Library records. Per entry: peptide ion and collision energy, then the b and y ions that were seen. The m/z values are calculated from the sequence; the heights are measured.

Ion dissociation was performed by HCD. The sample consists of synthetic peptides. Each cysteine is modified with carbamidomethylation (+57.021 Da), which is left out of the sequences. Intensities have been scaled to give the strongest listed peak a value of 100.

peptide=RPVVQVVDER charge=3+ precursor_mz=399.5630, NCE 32
[175.119, 42] (y1);
[226.653, 5] (b4++);
[254.161, 18] (b2);
[259.632, 5] (y4++);
[290.682, 13] (b5++);
[304.162, 100] (y2);
[309.166, 3] (y5++);
[340.216, 2] (b6++);
[353.230, 68] (b3);
[373.196, 2] (y6++);
[419.188, 70] (y3);
[447.264, 1] (b8++);
[452.298, 70] (b4);
[518.257, 78] (y4);
[580.357, 75] (b5);
[617.325, 47] (y5);
[679.425, 33] (b6);
[745.384, 7] (y6);
[778.493, 1] (b7)

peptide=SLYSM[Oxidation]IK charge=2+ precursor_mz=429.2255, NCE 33
[147.113, 18] (y1);
[201.123, 37] (b2);
[260.197, 24] (y2);
[329.167, 2] (y5++);
[407.232, 15] (y3);
[494.264, 61] (y4);
[657.328, 100] (y5);
[770.412, 3] (y6)

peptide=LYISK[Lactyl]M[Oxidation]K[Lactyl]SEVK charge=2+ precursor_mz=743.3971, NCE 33
[147.113, 25] (y1);
[246.181, 15] (y2);
[277.155, 100] (b2);
[375.224, 5] (y3);
[390.239, 7] (b3);
[462.256, 21] (y4);
[505.265, 13] (y7++);
[548.781, 9] (y8++);
[605.323, 6] (y9++);
[662.372, 21] (y5);
[809.407, 27] (y6);
[1009.523, 22] (y7);
[1096.555, 86] (y8);
[1209.640, 40] (y9);
[1372.703, 4] (y10)

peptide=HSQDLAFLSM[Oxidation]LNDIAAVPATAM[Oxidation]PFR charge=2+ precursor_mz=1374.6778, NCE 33
[175.119, 99] (y1);
[581.268, 59] (b5);
[652.305, 88] (b6);
[799.373, 60] (b7);
[906.450, 100] (y8);
[912.457, 68] (b8)

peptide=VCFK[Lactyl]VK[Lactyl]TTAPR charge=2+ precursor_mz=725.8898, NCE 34
[175.119, 14] (y1);
[272.172, 25] (y2);
[343.209, 15] (y3);
[444.257, 15] (y4);
[522.806, 2] (y8++);
[545.304, 42] (y5);
[596.340, 2] (y9++);
[745.420, 91] (y6);
[844.489, 100] (y7);
[1044.605, 63] (y8);
[1191.673, 95] (y9)

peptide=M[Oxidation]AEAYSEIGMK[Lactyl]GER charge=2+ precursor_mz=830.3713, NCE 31
[175.119, 33] (y1);
[219.080, 100] (b2);
[304.162, 5] (y2);
[348.122, 74] (b3);
[361.183, 27] (y3);
[419.159, 31] (b4);
[431.726, 1] (y7++);
[561.299, 11] (y4);
[582.223, 12] (b5);
[621.295, 3] (y10++);
[650.283, 1] (b11++);
[656.814, 2] (y11++);
[669.255, 1] (b6);
[692.340, 10] (y5);
[721.335, 3] (y12++);
[743.315, 1] (b13++);
[749.361, 73] (y6);
[798.297, 1] (b7);
[862.445, 40] (y7);
[911.382, 1] (b8);
[968.403, 1] (b9);
[991.488, 33] (y8);
[1078.520, 85] (y9);
[1241.583, 51] (y10);
[1312.620, 41] (y11);
[1441.663, 15] (y12);
[1512.700, 2] (y13)

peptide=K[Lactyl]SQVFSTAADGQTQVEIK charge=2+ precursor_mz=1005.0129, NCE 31
[147.113, 36] (y1);
[260.197, 13] (y2);
[288.155, 45] (b2);
[389.239, 20] (y3);
[416.214, 100] (b3);
[488.308, 35] (y4);
[515.282, 61] (b4);
[554.269, 7] (b10++);
[616.366, 10] (y5);
[662.351, 17] (b5);
[674.341, 3] (y13++);
[717.414, 9] (y6);
[749.383, 5] (b6);
[810.897, 1] (b15++);
[875.418, 2] (b16++);
[902.494, 38] (y8);
[921.468, 5] (b8);
[992.505, 3] (b9);
[1017.521, 34] (y9);
[1088.558, 41] (y10);
[1107.532, 1] (b10);
[1159.595, 58] (y11);
[1260.643, 32] (y12);
[1292.612, 1] (b12);
[1347.675, 38] (y13);
[1393.659, 7] (b13);
[1494.743, 76] (y14);
[1593.812, 13] (y15);
[1721.870, 3] (y16);
[1749.829, 2] (b16)

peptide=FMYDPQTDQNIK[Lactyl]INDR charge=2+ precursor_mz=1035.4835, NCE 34
[175.119, 100] (y1);
[279.116, 49] (b2);
[290.146, 13] (y2);
[404.189, 54] (y3);
[517.273, 66] (y4);
[557.206, 14] (b4);
[717.389, 56] (y5);
[757.384, 18] (y12++);
[944.516, 24] (y7);
[1072.575, 45] (y8);
[1187.601, 39] (y9);
[1288.649, 26] (y10);
[1513.760, 41] (y12)

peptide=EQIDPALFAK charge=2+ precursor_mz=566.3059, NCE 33
[147.113, 14] (y1);
[218.150, 16] (y2);
[258.108, 22] (b2);
[275.173, 7] (y5++);
[323.700, 12] (y6++);
[365.218, 28] (y3);
[371.193, 1] (b3);
[478.302, 12] (y4);
[549.340, 7] (y5);
[646.392, 100] (y6);
[761.419, 35] (y7);
[767.393, 3] (b7);
[874.503, 21] (y8)

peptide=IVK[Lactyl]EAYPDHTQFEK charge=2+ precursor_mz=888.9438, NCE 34
[147.113, 17] (y1);
[213.160, 20] (b2);
[413.276, 21] (b3);
[423.224, 10] (y3);
[551.282, 11] (y4);
[613.356, 12] (b5);
[782.868, 17] (y12++);
[789.389, 19] (y6);
[1001.469, 100] (y8);
[1164.532, 26] (y9);
[1235.569, 35] (y10);
[1364.612, 26] (y11);
[1564.728, 15] (y12)

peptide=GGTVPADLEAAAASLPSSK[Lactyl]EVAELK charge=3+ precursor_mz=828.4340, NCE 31
[147.113, 28] (y1);
[216.098, 33] (b3);
[260.197, 8] (y2);
[315.166, 31] (b4);
[389.239, 9] (y3);
[412.219, 2] (b5);
[460.277, 7] (y4);
[483.256, 1] (b6);
[488.271, 3] (y8++);
[559.345, 9] (y5);
[580.314, 44] (y10++);
[598.283, 5] (b7);
[636.856, 10] (y11++);
[688.388, 13] (y6);
[711.367, 4] (b8);
[911.447, 3] (b10);
[975.536, 8] (y8);
[982.484, 6] (b11);
[1036.542, 6] (y20++);
[1062.568, 12] (y9);
[1085.068, 3] (y21++);
[1112.553, 5] (b23++);
[1159.620, 100] (y10);
[1211.590, 2] (b14);
[1359.737, 4] (y12);
[1430.774, 1] (y13);
[1501.811, 4] (y14);
[1572.848, 1] (y15)

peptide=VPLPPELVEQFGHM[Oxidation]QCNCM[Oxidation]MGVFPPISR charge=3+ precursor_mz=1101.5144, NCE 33
[175.119, 51] (y1);
[197.128, 54] (b2);
[262.151, 9] (y2);
[310.213, 9] (b3);
[407.265, 11] (b4);
[472.288, 22] (y4);
[569.341, 100] (y5);
[716.409, 36] (y6);
[815.477, 7] (y7);
[872.499, 18] (y8);
[1443.763, 8] (b13)

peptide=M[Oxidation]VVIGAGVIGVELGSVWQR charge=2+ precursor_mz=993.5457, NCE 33
[175.119, 33] (y1);
[247.111, 63] (b2);
[303.178, 6] (y2);
[346.180, 100] (b3);
[459.264, 8] (b4);
[489.257, 10] (y3);
[675.357, 8] (y5);
[732.379, 17] (y6);
[845.463, 17] (y7);
[974.505, 23] (y8);
[1130.595, 45] (y10);
[1243.679, 37] (y11);
[1399.769, 18] (y13);
[1470.806, 10] (y14);
[1527.828, 28] (y15);
[1640.912, 52] (y16);
[1739.980, 8] (y17)